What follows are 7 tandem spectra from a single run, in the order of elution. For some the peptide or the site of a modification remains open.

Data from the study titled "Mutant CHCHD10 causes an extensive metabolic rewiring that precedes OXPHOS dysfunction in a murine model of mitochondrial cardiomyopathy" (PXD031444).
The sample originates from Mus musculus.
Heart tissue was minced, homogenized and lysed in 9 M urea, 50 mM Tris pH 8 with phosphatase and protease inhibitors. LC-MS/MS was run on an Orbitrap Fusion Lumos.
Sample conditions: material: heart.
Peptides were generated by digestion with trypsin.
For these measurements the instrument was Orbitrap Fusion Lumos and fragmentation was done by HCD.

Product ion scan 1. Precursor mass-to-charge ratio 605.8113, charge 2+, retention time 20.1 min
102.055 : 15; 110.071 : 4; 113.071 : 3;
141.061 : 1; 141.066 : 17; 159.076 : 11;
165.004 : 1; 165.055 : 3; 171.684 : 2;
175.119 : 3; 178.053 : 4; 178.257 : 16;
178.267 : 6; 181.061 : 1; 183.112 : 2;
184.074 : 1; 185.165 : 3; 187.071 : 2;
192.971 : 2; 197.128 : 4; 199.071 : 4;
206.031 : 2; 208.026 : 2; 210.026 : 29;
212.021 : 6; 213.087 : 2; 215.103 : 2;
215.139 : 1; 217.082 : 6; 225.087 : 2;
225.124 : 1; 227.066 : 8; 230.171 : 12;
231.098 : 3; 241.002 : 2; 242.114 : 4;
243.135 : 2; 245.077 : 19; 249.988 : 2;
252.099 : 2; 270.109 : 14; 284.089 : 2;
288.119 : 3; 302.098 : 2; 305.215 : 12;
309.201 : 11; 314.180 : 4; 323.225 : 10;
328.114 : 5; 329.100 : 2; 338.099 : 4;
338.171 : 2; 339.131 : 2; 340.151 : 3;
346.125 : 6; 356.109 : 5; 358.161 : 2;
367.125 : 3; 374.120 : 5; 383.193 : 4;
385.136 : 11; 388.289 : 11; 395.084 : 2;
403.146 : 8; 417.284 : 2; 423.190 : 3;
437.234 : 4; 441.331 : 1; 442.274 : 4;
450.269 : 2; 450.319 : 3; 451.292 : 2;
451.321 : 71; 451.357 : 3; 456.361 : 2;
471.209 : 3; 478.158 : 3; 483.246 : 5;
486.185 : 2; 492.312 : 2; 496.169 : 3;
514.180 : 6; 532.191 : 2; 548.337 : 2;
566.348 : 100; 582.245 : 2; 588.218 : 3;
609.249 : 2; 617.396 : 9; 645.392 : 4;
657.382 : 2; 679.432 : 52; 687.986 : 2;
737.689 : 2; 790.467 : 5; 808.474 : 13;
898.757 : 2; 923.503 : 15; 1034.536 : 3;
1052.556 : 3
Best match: GTEDELDK(+304.21)
Match probability: 0.99
Also possible: none in contention
Matched intensity: 62%; Order taken from the database: G1-T2
Fragment matches: 102.055 imm E, 141.066 b2-H2O, 159.076 b2, 213.087 int(TE-H2O), 215.139 int(EL-CO), 217.082 int(ED-CO), 225.124 int(EL-H2O), 227.066 int(ED-H2O), 231.098 int(TE), 243.135 int(EL), 245.077 int(ED), 270.109 b3-H2O, 288.119 b3, 305.215 whole tag, 328.114 int(TED-H2O), 340.151 int(DEL-H2O), 346.125 int(TED), 356.109 int(EDE-H2O), 358.161 int(DEL), 374.120 int(EDE), 385.136 b4-H2O, 403.146 b4, 451.321 y1, 514.180 b5-H2O, 532.191 b5, 548.337 y2-H2O, 566.348 y2, 679.432 y3, 790.467 y4-H2O, 808.474 y4, 923.503 y5, 1034.536 y6-H2O

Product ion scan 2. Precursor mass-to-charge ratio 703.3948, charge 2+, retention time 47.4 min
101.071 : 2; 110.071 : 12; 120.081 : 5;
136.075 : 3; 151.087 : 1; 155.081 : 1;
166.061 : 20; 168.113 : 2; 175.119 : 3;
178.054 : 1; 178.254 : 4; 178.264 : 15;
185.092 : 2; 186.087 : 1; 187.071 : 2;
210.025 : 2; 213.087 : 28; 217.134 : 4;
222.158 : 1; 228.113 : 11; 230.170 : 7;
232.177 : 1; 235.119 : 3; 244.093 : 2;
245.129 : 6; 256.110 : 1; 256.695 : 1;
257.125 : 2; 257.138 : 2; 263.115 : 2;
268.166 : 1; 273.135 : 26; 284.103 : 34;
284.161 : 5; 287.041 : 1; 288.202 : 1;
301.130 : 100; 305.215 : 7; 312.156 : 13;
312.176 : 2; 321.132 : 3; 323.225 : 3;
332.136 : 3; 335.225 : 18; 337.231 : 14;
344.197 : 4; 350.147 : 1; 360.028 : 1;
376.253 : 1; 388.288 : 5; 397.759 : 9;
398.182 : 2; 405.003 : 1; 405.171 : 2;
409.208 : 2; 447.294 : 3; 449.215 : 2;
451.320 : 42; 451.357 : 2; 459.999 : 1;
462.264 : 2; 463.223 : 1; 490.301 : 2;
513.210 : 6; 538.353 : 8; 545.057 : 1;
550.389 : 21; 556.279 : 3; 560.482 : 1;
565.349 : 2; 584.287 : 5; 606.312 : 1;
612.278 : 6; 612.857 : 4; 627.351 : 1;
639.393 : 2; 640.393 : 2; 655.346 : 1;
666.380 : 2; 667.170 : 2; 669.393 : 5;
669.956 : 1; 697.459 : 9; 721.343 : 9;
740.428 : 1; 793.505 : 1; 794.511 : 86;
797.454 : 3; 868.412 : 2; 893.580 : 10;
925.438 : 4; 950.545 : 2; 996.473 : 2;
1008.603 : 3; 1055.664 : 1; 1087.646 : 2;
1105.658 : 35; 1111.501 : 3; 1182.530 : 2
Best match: YHPDVPFVK(+304.21)
Match probability: 0.99
Also possible: none in contention
Matched intensity: 65%; Order taken from the database: Y1-H2
Fragment matches: 110.071 imm H, 120.081 imm F, 136.075 imm Y, 185.092 int(PD-CO), 213.087 int(PD), 217.134 int(PF-CO), 235.119 int(HP), 245.129 int(PF), 273.135 a2, 301.130 b2, 305.215 whole tag, 312.156 int(PDV), 344.197 int(VPF), 350.147 int(HPD), 397.759 y4^2, 398.182 b3, 409.208 int(PDVP), 447.294 y5^2, 449.215 int(HPDV), 451.320 y1, 513.210 b4, 550.389 y2, 556.279 int(PDVPF), 584.287 a5, 612.278 b5, 612.857 y8-H2O^2, 655.346 int(PDVPFV), 697.459 y3, 794.511 y4, 893.580 y5, 1008.603 y6, 1087.646 y7-H2O, 1105.658 y7

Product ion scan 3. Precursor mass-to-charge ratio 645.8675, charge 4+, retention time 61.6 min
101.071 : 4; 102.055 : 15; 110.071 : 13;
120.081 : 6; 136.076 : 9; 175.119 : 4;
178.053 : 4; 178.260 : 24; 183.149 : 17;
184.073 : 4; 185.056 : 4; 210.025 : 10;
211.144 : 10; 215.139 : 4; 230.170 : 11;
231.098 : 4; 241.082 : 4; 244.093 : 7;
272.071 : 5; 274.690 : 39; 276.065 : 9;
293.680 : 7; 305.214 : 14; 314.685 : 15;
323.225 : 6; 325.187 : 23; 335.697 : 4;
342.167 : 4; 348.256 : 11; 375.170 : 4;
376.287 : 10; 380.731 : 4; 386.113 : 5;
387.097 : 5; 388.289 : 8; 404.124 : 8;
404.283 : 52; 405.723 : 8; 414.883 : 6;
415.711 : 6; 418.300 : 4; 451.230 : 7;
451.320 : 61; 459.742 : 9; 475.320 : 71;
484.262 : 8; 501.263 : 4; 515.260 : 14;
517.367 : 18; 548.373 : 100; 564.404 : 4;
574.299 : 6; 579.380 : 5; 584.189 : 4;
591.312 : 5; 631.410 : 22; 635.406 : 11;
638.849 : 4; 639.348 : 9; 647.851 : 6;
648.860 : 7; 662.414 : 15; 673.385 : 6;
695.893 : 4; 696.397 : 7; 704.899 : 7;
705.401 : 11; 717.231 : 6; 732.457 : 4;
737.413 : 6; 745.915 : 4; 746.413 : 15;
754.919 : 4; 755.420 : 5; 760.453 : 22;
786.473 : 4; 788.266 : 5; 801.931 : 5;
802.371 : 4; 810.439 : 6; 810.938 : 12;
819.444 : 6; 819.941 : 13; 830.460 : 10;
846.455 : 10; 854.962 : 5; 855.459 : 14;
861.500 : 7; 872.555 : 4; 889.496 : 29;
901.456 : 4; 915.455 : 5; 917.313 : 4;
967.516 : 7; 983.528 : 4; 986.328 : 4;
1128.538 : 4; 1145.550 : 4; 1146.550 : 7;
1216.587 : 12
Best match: (+304.21)-VAPEEHP(+15.99)TLLTEAPLNPK(+304.21)
Match probability: 0.70
Also possible: none in contention
Fragment matches: 102.055 imm E, 110.071 imm H, 274.690 y2^2, 305.214 whole tag, 325.187 int(PLN), 376.287 a1, 404.283 b1, 451.320 y1, 475.320 b2, 484.262 b6^2, 548.373 y2, 591.312 b8^2, 638.849 b9-H2O^2, 647.851 b9^2, 662.414 y3, 745.915 b11-H2O^2, 754.919 b11^2, 755.420 b11^2 isotope, 810.439 b12-H2O^2, 819.444 b12^2, 830.460 b5, 854.962 b13^2, 872.555 y5, 967.516 b6

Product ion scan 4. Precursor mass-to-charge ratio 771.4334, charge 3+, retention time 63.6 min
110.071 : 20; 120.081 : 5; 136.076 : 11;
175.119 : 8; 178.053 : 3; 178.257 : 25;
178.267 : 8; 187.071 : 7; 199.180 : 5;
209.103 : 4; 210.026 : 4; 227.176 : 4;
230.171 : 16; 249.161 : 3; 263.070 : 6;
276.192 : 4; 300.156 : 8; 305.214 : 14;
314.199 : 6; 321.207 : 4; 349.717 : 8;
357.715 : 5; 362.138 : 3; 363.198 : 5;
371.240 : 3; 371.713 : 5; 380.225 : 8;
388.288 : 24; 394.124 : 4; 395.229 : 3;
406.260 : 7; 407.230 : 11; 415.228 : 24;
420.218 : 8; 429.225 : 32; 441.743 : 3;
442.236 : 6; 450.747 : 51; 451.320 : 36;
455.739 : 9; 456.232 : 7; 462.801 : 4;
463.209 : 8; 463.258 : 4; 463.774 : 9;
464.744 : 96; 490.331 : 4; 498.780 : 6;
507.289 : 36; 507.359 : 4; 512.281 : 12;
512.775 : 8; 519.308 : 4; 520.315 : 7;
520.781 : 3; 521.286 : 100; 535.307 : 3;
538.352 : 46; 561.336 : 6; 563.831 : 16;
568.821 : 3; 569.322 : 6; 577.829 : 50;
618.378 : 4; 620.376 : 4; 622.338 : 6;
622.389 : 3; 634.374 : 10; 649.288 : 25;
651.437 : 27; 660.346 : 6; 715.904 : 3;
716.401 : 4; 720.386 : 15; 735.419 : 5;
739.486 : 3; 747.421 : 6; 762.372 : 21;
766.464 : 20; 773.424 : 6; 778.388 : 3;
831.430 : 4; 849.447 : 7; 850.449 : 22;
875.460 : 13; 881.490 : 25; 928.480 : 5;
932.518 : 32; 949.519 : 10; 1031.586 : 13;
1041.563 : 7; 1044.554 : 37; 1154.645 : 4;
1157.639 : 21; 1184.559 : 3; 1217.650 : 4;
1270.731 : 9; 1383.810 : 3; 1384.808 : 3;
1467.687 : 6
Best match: (+304.21)-TRGFFQGSYELVGNK(+304.21) via the M+1 peak
Match probability: 0.75
Also possible: none in contention
Fragment matches: 120.081 imm F, 136.076 imm Y, 305.214 whole tag, 406.260 b1, 451.320 y1, 512.281 b6-H2O^2, 512.775 b6-NH3^2, 521.286 b6^2, 563.831 y7^2, 622.389 y3, 766.464 b4, 773.424 y11^2, 875.460 y13^2, 1041.563 b6

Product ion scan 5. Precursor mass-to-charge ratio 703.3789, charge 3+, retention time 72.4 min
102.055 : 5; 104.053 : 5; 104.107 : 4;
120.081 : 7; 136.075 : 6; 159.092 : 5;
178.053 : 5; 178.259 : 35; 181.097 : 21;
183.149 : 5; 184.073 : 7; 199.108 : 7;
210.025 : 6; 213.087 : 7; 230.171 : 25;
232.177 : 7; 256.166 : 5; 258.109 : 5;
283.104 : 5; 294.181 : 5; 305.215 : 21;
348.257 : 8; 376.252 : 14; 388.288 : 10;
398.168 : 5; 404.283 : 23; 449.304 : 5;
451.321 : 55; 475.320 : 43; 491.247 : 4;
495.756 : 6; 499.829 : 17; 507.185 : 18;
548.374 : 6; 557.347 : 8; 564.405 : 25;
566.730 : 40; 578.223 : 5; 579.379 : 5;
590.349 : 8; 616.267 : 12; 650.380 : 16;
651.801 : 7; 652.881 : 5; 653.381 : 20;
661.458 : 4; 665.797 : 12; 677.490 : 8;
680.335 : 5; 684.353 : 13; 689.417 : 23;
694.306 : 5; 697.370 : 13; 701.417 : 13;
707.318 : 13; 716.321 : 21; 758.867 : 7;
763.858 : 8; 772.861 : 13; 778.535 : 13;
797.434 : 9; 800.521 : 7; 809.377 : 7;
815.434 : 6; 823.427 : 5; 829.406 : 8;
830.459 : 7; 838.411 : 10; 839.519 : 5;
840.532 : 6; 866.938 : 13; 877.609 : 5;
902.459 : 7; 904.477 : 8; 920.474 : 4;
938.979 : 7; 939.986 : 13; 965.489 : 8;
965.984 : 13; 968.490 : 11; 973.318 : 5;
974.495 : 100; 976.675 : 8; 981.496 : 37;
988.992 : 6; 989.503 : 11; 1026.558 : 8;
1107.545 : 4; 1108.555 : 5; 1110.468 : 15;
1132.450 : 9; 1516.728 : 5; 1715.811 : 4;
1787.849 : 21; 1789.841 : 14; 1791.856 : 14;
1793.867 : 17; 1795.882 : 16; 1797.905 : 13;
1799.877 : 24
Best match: (+304.21)-ASGC(+57.02)EGEDVVTLLK(+304.21), carrying a sodium ion in place of a proton (+21.982 Da) at an undetermined site
Match probability: 0.90
Also possible: none in contention
Fragment matches: 102.055 imm E, 305.215 whole tag, 348.257 a1, 376.252 b1, 451.321 y1, 557.347 y7^2, 564.405 y2, 650.380 y9^2, 677.490 y3, 680.335 b4, 697.370 parent-H2O^3, 778.535 y4, 809.377 b5, 823.427 y12^2, 866.938 y13^2, 877.609 y5, 976.675 y6, 1132.450 b8

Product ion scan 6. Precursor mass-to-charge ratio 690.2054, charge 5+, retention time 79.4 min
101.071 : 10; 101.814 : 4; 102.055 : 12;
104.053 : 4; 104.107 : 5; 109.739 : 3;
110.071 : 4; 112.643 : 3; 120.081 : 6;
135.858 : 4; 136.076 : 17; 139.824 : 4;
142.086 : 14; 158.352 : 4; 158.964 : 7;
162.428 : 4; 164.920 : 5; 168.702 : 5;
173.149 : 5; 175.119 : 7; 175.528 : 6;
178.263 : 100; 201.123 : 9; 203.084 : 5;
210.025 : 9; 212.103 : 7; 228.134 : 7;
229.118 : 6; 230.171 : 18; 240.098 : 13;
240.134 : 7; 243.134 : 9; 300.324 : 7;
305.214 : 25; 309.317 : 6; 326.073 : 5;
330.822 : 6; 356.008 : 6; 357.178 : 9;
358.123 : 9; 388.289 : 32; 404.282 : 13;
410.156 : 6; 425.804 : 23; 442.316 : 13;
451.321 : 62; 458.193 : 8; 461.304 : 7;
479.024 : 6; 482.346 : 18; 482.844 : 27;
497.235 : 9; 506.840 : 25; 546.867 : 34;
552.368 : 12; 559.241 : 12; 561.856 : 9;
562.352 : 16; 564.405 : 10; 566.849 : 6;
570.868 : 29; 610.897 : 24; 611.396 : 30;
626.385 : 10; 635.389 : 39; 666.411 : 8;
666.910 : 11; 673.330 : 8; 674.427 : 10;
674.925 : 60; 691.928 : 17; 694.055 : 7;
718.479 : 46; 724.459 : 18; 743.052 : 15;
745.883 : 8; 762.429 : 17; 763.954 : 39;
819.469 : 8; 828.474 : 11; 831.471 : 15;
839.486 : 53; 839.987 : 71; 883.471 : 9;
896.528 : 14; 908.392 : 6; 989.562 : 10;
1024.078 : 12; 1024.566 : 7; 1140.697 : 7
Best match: (+304.21)-IK(+304.21)LEQQVDDLEGSLEQEK(+304.21)K(+304.21) via the M+1 peak
Match probability: 0.99
Also possible: none in contention
Matched intensity: 51%; Order taken from the database: I1-K2, G12-S13
Fragment matches: 101.071 imm Q, 102.055 imm E, 305.214 whole tag, 425.804 b2^2, 442.316 y2^2, 451.321 y1, 482.346 b3^2, 482.844 b3^2 isotope, 506.840 y3^2, 546.867 b4^2, 561.856 y4-H2O^2, 562.352 y4-NH3^2, 570.868 y4^2, 610.897 b5^2, 611.396 b5^2 isotope, 626.385 y5-H2O^2, 635.389 y5^2, 666.411 b6-NH3^2, 666.910 b6-NH3^2 isotope, 674.925 b6^2, 691.928 y6^2, 724.459 b7^2, 763.954 y8^2, 819.469 y9-H2O^2, 828.474 y9^2, 839.486 b9^2, 839.987 b9^2 isotope

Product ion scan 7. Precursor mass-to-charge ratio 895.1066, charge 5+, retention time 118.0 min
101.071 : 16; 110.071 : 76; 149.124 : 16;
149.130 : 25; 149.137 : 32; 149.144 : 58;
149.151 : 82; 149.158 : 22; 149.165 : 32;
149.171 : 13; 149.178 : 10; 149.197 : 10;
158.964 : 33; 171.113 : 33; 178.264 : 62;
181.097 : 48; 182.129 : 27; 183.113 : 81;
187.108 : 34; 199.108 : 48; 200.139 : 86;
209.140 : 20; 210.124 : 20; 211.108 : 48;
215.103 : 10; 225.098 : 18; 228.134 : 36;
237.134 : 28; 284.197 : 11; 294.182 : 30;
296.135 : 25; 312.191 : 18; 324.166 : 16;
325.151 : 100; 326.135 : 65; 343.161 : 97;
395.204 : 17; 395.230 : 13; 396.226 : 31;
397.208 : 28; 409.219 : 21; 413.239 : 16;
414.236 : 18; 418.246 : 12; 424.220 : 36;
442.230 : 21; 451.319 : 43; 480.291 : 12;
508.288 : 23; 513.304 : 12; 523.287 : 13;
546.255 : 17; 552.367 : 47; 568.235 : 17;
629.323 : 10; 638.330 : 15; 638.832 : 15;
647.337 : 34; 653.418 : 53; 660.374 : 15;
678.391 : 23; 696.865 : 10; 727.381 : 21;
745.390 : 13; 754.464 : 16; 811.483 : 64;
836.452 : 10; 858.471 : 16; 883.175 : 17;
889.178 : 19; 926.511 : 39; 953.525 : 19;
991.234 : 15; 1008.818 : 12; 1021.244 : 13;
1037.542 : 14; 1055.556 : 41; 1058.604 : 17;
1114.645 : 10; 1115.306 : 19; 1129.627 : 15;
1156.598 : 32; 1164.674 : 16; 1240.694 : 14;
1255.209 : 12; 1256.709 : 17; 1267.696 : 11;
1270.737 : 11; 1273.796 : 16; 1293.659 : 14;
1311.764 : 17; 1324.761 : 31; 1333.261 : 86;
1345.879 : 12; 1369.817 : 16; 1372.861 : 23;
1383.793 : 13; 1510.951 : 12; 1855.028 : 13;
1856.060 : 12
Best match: QVDVPTLTGAFGILASHVPTLQVLRPGLVVVHTEDGTTTK(+304.21)
Match probability: 0.90
Also possible: none in contention
Matched intensity: 59%; Order taken from the database: Q1-V2, P5-V18, P19-V30
Fragment matches: 101.071 a1, 110.071 imm H, 171.113 int(GI), 181.097 int(PT-H2O), 187.108 int(VD-CO), 199.108 int(PT), 200.139 a2, 209.140 int(HV-CO), 210.124 b2-H2O, 211.108 b2-NH3, 215.103 int(VD), 225.098 int(SH), 228.134 b2, 237.134 int(HV), 284.197 int(GIL), 294.182 int(PTL-H2O), 296.135 int(ASH), 312.191 int(PTL), 324.166 int(SHV), 325.151 b3-H2O, 326.135 b3-NH3, 343.161 b3, 395.204 int(ASHV), 409.219 int(LASH), 413.239 int(PTLT), 414.236 a4, 424.220 b4-H2O, 442.230 b4, 451.319 y1, 552.367 y2, 638.330 y9-H2O^2, 638.832 y9-H2O^2 isotope, 647.337 y9^2, 653.418 y3, 696.865 y10^2, 754.464 y4, 811.483 y5, 836.452 b8-H2O, 889.178 y22^3, 926.511 y6, 1037.542 y7-H2O, 1055.556 y7, 1156.598 y8, 1293.659 y9, 1324.761 y22-NH3^2, 1333.261 y22^2